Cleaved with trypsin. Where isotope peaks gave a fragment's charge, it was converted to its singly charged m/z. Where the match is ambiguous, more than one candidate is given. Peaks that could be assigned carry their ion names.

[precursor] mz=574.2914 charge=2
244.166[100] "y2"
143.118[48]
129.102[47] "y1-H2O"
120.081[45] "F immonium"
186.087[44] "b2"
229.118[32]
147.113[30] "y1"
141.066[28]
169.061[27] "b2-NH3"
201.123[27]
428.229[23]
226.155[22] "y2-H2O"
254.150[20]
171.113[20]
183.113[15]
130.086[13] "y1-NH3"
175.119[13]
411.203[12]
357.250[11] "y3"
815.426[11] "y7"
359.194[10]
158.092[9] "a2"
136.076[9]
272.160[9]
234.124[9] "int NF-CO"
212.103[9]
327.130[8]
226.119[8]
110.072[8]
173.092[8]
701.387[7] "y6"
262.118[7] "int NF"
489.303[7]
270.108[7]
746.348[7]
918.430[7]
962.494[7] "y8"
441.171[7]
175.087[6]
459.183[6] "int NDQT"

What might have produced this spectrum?
1. ANFNDQTLPK 99%

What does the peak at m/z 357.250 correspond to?
At m/z 357.250: y3, corresponding to the last 3 residues (LPK), charge 1+.